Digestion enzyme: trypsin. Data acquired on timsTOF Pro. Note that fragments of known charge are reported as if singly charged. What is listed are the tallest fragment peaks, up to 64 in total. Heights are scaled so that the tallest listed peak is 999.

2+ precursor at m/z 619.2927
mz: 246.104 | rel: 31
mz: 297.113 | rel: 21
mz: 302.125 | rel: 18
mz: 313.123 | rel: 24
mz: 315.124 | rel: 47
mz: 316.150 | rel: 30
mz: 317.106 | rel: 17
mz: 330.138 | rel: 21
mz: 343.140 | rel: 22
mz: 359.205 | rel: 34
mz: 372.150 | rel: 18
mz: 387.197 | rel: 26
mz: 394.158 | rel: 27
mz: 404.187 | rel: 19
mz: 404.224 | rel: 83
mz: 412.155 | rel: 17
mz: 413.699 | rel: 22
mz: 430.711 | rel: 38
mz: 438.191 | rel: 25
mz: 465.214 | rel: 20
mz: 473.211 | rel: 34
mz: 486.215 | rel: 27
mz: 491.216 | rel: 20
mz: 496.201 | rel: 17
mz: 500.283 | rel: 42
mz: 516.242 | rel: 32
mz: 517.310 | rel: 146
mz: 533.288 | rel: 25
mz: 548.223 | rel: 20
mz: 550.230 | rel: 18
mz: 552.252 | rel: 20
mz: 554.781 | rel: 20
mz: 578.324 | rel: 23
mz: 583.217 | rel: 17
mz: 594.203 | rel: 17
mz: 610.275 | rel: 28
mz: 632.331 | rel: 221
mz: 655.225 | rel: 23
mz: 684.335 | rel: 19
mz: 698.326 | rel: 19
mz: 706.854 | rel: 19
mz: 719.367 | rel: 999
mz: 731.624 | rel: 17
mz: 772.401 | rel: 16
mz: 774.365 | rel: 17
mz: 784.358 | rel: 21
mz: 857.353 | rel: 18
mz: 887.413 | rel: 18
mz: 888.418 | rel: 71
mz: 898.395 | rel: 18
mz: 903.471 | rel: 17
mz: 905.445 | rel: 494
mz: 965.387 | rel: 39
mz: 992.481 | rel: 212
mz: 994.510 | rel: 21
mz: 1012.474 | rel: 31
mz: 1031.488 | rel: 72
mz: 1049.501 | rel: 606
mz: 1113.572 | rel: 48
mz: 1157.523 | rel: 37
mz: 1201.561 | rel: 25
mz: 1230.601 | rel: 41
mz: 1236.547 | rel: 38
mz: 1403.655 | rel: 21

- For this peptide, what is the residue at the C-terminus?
  That is arginine (R).

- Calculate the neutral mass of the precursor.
  Result 1236.571 Da; calc: (m/z − 1.00728) × 2.

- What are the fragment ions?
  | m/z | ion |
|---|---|
| 404.224 | y3 |
| 517.310 | y4 |
| 632.331 | y5 |
| 719.367 | y6 |
| 905.445 | y7 |
| 992.481 | y8 |
| 1049.501 | y9 |
| 246.104 | b3 |
| 387.197 | y3-17 |
| 500.283 | y4-17 |
| 888.418 | y7-17 |
| 1031.488 | y9-18 |
| 516.242 | y9-18(2+) |
| 315.124 | b4-18 |
| 316.150 | internal-SDL |

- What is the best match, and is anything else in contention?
    STGSWSDLQTR: 0.99